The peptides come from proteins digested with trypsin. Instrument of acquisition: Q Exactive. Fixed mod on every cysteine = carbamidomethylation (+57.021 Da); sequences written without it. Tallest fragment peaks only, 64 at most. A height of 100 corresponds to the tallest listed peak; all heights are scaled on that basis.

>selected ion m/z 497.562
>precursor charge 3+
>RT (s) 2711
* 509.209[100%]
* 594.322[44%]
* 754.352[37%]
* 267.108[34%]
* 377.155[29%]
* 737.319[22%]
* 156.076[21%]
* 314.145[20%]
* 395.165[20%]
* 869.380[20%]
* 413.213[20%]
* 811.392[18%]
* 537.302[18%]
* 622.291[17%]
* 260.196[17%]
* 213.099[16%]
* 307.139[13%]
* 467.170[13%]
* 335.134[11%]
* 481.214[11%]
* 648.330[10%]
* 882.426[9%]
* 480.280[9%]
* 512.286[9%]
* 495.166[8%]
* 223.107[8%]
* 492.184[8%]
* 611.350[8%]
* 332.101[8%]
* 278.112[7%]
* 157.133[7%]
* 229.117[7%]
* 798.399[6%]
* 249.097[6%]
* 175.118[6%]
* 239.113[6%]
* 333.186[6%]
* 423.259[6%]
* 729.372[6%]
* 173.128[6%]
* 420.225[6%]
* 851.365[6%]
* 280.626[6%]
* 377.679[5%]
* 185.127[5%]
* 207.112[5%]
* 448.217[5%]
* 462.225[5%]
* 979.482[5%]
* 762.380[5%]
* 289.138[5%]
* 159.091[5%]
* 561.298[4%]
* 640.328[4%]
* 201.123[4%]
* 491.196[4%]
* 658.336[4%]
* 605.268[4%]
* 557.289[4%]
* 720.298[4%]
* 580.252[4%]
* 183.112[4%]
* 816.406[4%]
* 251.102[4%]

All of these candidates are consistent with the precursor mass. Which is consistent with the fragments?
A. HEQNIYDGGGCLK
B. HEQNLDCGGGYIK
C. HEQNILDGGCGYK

B: HEQNLDCGGGYIK. b and y ions matched to peaks: 7 for A, 13 for B and 5 for C.

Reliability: very high, 99%
Peaks accounted for: 201.123 internal LD-28; 229.117 internal LD; 239.113 a2; 249.097 b2-18; 260.196 y2; 267.108 b2; 278.112 internal GGY; 332.101 internal CGGG; 335.134 internal GGGY; 377.155 b3-18; 377.679 y7(2+); 395.165 b3; 423.259 y3; 480.280 y4; 481.214 a4; 491.196 b4-18; 492.184 b4-17; 509.209 b4; 537.302 y5; 594.322 y6; 605.268 b5-17; 622.291 b5; 720.298 b6-17; 737.319 b6; 754.352 y7; 851.365 y8-18; 869.380 y8